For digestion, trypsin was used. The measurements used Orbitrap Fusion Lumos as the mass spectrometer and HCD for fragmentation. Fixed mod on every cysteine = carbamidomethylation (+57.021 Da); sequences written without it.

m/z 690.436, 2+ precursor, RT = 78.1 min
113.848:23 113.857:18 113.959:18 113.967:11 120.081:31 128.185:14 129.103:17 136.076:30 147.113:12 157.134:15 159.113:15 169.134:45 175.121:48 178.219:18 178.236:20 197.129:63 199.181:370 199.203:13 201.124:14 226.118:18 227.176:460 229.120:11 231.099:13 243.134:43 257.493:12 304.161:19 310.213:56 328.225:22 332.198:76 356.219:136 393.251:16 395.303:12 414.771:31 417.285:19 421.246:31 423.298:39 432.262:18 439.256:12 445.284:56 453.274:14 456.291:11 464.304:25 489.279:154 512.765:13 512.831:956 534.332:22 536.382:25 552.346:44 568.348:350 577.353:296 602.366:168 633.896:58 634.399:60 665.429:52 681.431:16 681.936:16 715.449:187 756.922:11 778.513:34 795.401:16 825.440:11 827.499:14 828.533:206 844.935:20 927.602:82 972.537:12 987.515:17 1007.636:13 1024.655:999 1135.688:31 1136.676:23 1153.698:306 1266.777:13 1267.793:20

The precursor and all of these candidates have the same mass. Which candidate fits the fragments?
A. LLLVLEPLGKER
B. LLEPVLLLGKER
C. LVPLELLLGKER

Selected: B, LLEPVLLLGKER.

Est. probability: 99%
Annotated peaks:
y1 175.121
y2 304.161
y3 432.262
y4 489.279
y5 602.366
y6 715.449
y7 828.533
y7++ 414.771
y8 927.602
y8++ 464.304
y9 1024.655
y9++ 512.831
y10 1153.698
y10++ 577.353
y11 1266.777
y11++ 633.896
b2 227.176
b3 356.219
b4 453.274
b5 552.346
b6 665.429
b7 778.513
y9-NH3 1007.636
y10-H2O 1135.688
y10-NH3 1136.676
y10-H2O++ 568.348
b5-H2O 534.332
a2 199.181
a3 328.225
p-H2O++ 681.431
int(PV-CO) 169.134
int(PV) 197.129
int(LE) 243.134
int(PVL) 310.213
int(PVLL) 423.298
int(LEPV) 439.256
int(PVLLL) 536.382
y11++ iso1 634.399
p-H2O++ iso1 681.936